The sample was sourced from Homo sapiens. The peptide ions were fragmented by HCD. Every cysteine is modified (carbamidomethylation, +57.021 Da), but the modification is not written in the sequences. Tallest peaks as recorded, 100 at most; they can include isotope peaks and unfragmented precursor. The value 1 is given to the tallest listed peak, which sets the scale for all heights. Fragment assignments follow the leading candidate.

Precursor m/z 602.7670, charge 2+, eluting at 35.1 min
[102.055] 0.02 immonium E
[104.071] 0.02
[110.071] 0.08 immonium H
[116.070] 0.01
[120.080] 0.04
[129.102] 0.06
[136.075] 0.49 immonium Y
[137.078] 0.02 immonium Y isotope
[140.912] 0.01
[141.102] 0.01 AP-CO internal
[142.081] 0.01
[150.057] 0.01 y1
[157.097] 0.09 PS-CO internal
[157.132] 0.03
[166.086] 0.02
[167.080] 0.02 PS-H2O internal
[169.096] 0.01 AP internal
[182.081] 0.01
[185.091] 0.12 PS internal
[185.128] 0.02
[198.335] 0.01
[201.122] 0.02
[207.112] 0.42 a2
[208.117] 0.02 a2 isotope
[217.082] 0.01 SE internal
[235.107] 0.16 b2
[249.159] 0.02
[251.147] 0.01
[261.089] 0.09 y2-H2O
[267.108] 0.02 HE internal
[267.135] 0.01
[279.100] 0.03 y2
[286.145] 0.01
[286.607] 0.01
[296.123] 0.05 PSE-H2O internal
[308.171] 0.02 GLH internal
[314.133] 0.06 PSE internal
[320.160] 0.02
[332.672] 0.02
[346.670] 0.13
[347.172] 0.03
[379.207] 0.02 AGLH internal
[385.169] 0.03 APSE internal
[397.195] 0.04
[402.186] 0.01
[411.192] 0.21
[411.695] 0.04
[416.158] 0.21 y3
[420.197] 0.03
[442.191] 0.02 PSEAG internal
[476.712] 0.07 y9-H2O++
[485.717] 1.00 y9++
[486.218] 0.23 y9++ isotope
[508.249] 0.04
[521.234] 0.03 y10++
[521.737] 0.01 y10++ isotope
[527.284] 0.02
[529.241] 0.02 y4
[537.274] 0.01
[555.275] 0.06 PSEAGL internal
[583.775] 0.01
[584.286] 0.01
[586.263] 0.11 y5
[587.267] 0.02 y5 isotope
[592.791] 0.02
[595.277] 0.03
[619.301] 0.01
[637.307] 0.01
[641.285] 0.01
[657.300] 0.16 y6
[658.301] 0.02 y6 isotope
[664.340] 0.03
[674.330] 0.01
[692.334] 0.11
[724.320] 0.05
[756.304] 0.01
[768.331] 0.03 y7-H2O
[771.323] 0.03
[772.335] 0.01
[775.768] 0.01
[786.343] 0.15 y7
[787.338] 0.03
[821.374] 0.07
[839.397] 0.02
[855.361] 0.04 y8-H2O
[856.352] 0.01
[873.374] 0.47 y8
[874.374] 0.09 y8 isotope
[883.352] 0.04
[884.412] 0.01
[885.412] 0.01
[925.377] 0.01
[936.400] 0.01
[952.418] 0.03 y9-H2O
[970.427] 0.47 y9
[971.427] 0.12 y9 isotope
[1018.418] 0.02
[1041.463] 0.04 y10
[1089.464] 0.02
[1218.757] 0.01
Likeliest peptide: YAPSEAGLHEM
ID confidence: very high
PTMs: none
Elemental formula: C52H77N13O18S
Calculated mass: 1203.5230 Da
Mass error: -3.0 ppm
Protein match: Filamin-A (FLNA, P21333)